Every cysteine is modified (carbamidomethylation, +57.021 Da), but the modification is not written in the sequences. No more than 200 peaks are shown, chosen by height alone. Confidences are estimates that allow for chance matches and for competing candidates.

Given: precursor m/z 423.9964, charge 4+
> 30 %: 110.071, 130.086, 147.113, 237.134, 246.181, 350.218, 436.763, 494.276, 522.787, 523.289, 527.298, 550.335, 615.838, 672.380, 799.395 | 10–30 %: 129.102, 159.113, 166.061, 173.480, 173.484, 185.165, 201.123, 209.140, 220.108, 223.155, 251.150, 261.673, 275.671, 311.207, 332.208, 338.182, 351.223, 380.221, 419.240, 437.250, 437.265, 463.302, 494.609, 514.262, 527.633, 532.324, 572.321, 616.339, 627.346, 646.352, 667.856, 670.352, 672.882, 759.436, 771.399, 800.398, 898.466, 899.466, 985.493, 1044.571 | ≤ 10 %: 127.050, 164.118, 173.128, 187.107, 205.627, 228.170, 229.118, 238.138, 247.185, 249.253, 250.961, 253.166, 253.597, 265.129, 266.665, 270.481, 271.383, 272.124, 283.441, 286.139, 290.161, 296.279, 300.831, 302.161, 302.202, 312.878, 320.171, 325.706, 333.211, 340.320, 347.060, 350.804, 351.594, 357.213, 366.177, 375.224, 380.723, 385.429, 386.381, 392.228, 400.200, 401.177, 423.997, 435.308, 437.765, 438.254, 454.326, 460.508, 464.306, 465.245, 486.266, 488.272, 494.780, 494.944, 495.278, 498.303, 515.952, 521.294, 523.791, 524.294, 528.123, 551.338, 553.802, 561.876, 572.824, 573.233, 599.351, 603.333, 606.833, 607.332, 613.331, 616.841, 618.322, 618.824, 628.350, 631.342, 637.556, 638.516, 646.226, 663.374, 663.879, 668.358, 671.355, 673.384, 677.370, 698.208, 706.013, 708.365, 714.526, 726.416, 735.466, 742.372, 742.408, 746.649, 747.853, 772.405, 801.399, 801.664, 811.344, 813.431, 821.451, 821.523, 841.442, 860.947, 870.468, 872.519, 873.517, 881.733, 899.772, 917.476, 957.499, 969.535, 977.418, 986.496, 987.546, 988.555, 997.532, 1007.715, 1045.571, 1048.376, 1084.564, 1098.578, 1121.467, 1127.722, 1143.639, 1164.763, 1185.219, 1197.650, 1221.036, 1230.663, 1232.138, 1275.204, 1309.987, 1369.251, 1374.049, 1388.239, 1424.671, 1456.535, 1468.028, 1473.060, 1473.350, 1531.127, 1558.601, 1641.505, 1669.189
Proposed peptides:
1. LVHISVGDILRDEVK (prob. 0.99)
PTMs: none
Elemental formula: C75H129N21O23
Explained intensity: 65%
Bond coverage: 12 of 14
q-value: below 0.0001
From protein: adenylate kinase (CHLRE_12g494850v5, A8JDN2)
Position in protein: 60-74
Taxon: Chlamydomonas reinhardtii
Peak assignments: 110.07 imm H, 129.10 y(1)-H2O, 130.09 y(1)-NH3, 147.11 y(1), 159.11 int SV-CO, 173.13 int IS-CO, 185.17 a(2), 187.11 int SV, 201.12 int IS, 209.14 int VH-CO, 223.16 int HI-CO, 228.17 y(2)-H2O, 229.12 int DI, 237.13 int VH, 238.14 int VH M+1, 246.18 y(2), 247.19 y(2) M+1, 251.15 int HI, 266.67 b(5)-H2O++, 272.12 int VGD, 275.67 b(5)++, 286.14 int GDI, 320.17 int HIS-H2O, 332.21 b(3)-H2O, 333.21 b(3)-H2O M+1, 338.18 int HIS, 350.22 b(3), 351.22 b(3) M+1, 357.21 y(3)-H2O, 375.22 y(3), 380.22 y(6)++, 380.72 y(6)++ M+1, 401.18 int RDE, 424.00 prec++++, 435.31 a(4), 436.76 y(7)++, 437.25 int VHIS, 437.27 y(7)++ M+1, 437.77 y(7)++ M+2, 438.25 int VHIS M+1, 463.30 b(4), 464.31 b(4) M+1, 494.28 y(8)++, 494.78 y(8)++ M+1, 495.28 y(8)++ M+2, 498.30 int DILR, 514.26 int LRDE, 522.79 y(9)++, 523.29 y(9)++ M+1, 523.79 y(9)++ M+2, 524.29 y(9)++ M+3, 527.30 y(14)+++, 527.63 y(14)+++ M+1, 532.32 b(5)-H2O, 550.34 b(5), 551.34 b(5) M+1, 572.32 y(10)++, 572.82 y(10)++ M+1, 606.83 y(11)-H2O++, 615.84 y(11)++, 616.34 y(11)++ M+1, 616.84 y(11)++ M+2, 646.35 y(5), 663.37 y(12)-H2O++, 663.88 y(12)-H2O++ M+1, 672.38 y(12)++, 672.88 y(12)++ M+1, 673.38 y(12)++ M+2, 742.41 y(6)-NH3, 759.44 y(6), 821.45 b(8), 872.52 y(7), 873.52 y(7) M+1, 969.54 y(8)-H2O, 987.55 y(8), 988.56 y(8) M+1, 1044.57 y(9), 1045.57 y(9) M+1, 1143.64 y(10), 1230.66 y(11)

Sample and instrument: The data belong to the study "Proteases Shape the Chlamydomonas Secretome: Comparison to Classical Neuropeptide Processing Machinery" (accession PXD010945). Taxon: Chlamydomonas reinhardtii. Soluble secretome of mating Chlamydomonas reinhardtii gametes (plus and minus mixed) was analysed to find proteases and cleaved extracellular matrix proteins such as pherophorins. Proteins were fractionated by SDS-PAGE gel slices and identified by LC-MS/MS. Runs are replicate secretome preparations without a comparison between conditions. The sample: material: soluble secretome of mating gametes; extract: SDS-PAGE gel slice, tryptic digest. The protease here was trypsin. The spectra come from Orbitrap Fusion, and fragmentation was by HCD.